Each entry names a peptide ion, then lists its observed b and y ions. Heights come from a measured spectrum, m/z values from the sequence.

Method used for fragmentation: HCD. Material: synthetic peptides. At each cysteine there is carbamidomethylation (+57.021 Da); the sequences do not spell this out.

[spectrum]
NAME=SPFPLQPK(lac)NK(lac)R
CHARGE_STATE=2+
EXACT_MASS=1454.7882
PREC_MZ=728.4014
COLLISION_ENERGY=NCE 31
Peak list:
[1271.711:12] (y_9)
[1124.642:79] (y_8)
[1027.589:12] (y_7)
[914.505:36] (y_6)
[786.447:100] (y_5)
[689.394:1] (y_4)
[684.885:1] (y_10^2+)
[670.356:13] (b_6)
[641.346:3] (b_10^2+)
[636.359:10] (y_9^2+)
[562.825:48] (y_8^2+)
[542.297:14] (b_5)
[514.298:6] (y_7^2+)
[489.278:5] (y_3)
[484.266:4] (b_8^2+)
[457.756:3] (y_6^2+)
[393.727:5] (y_5^2+)
[375.235:8] (y_2)
[332.160:31] (b_3)
[185.092:67] (b_2)
[175.119:45] (y_1)

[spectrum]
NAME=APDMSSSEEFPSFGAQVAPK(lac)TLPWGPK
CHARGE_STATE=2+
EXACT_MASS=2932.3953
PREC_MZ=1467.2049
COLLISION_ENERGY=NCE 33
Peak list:
[1521.842:19] (y_14)
[1166.657:27] (y_10)
[1095.620:53] (y_9)
[584.319:100] (y_5)
[301.187:51] (y_3)
[284.124:28] (b_3)
[244.166:22] (y_2)
[147.113:15] (y_1)

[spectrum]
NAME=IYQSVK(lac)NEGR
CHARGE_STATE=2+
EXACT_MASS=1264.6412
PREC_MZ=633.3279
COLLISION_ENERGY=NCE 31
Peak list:
[1152.564:7] (y_9)
[989.501:72] (y_8)
[861.442:100] (y_7)
[774.410:33] (y_6)
[675.342:82] (y_5)
[576.786:2] (y_9^2+)
[546.272:5] (b_9^2+)
[495.254:4] (y_8^2+)
[475.226:32] (y_4)
[453.240:1] (b_7^2+)
[405.213:15] (b_3)
[396.219:1] (b_6^2+)
[387.709:9] (y_6^2+)
[361.183:9] (y_3)
[277.155:23] (b_2)
[232.140:22] (y_2)
[175.119:29] (y_1)

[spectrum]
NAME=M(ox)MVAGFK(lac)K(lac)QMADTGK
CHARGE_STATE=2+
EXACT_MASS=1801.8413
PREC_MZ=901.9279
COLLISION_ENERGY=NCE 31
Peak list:
[1656.743:1] (b_14)
[1524.773:6] (y_13)
[1425.704:7] (y_12)
[1354.667:29] (y_11)
[1297.646:5] (y_10)
[1150.577:19] (y_9)
[1053.511:1] (b_8)
[950.461:14] (y_8)
[853.395:2] (b_7)
[750.345:26] (y_7)
[713.356:1] (y_12^2+)
[653.279:6] (b_6)
[622.286:8] (y_6)
[591.288:1] (b_9^2+)
[527.259:4] (b_8^2+)
[506.210:1] (b_5)
[491.246:14] (y_5)
[449.189:11] (b_4)
[420.209:13] (y_4)
[378.152:43] (b_3)
[375.676:4] (y_7^2+)
[305.182:21] (y_3)
[279.083:100] (b_2)
[204.134:17] (y_2)
[147.113:12] (y_1)

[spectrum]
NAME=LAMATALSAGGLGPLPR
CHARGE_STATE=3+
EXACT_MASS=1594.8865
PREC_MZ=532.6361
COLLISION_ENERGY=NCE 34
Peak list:
[837.494:51] (y_9)
[766.457:60] (y_8)
[559.291:10] (b_6)
[539.330:79] (y_5)
[488.254:7] (b_5)
[385.256:42] (y_3)
[383.732:14] (y_8^2+)
[272.172:35] (y_2)
[270.169:12] (y_5^2+)
[185.128:53] (b_2)
[175.119:100] (y_1)

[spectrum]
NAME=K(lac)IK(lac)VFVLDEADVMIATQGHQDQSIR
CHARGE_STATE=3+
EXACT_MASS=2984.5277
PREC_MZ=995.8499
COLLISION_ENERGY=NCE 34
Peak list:
[1484.727:58] (y_13)
[1353.687:48] (y_12)
[1240.603:100] (y_11)
[1169.566:61] (y_10)
[1068.518:17] (y_9)
[940.460:49] (y_8)
[859.529:17] (b_6)
[746.379:17] (y_6)
[613.392:26] (b_4)
[514.324:88] (b_3)
[503.294:31] (y_4)
[375.235:19] (y_3)
[314.207:52] (b_2)
[175.119:81] (y_1)

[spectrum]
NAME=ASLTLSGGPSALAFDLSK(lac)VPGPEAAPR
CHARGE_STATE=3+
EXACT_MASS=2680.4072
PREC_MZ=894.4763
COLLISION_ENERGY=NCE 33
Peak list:
[1626.849:1] (y_15)
[1588.822:1] (b_17)
[1555.812:1] (y_14)
[1501.790:1] (b_16)
[1408.743:2] (y_13)
[1388.706:3] (b_15)
[1293.716:1] (y_12)
[1273.679:1] (b_14)
[1180.632:6] (y_11)
[1126.610:2] (b_13)
[1093.600:4] (y_10)
[1055.573:3] (b_12)
[942.489:2] (b_11)
[893.484:13] (y_9)
[871.452:1] (b_10)
[794.416:100] (y_8)
[784.420:1] (b_9)
[778.409:1] (y_14^2+)
[697.363:8] (y_7)
[687.367:1] (b_8)
[640.341:4] (y_6)
[630.346:1] (b_7)
[573.324:1] (b_6)
[543.289:1] (y_5)
[486.292:1] (b_5)
[447.246:2] (y_9^2+)
[414.246:6] (y_4)
[397.711:13] (y_8^2+)
[373.208:3] (b_4)
[349.185:1] (y_7^2+)
[343.209:3] (y_3)
[320.674:5] (y_6^2+)
[272.172:4] (y_2)
[175.119:3] (y_1)
[159.076:1] (b_2)

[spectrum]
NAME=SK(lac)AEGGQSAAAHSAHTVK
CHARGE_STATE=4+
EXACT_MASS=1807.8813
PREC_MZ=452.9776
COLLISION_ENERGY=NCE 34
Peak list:
[921.490:19] (y_9)
[779.416:35] (y_7)
[642.357:72] (y_6)
[545.257:44] (b_5)
[540.283:52] (y_11^2+)
[496.767:66] (y_10^2+)
[488.235:37] (b_4)
[488.227:37] (b_15^3+)
[461.249:45] (y_9^2+)
[425.730:25] (y_8^2+)
[390.212:22] (y_7^2+)
[359.193:90] (b_3)
[347.229:28] (y_3)
[288.155:100] (b_2)
[246.181:37] (y_2)
[147.113:43] (y_1)

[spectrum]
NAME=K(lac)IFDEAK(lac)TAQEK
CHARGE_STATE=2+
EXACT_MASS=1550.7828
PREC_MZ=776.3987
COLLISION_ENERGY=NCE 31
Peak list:
[1351.674:1] (y_11)
[1238.590:8] (y_10)
[1148.583:1] (b_9)
[1091.521:4] (y_9)
[1077.546:1] (b_8)
[976.499:2] (b_7)
[976.495:2] (y_8)
[847.452:3] (y_7)
[776.415:100] (y_6)
[705.345:1] (b_5)
[576.303:7] (b_4)
[576.299:7] (y_5)
[546.264:1] (y_9^2+)
[539.277:1] (b_8^2+)
[475.251:3] (y_4)
[461.276:1] (b_3)
[314.207:5] (b_2)
[276.155:1] (y_2)
[147.113:4] (y_1)

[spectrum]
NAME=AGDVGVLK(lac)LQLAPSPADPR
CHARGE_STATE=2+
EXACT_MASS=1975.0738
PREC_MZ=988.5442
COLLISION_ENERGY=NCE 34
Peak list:
[1477.837:8] (y_13)
[1364.753:8] (y_12)
[1164.637:8] (y_11)
[1051.553:9] (y_10)
[923.495:8] (y_9)
[812.451:4] (b_8)
[810.410:14] (y_8)
[739.373:24] (y_7)
[612.335:6] (b_7)
[555.289:3] (y_5)
[499.251:5] (b_6)
[458.236:9] (y_4)
[400.183:8] (b_5)
[272.172:100] (y_2)
[244.093:18] (b_3)
[175.119:47] (y_1)
[129.066:2] (b_2)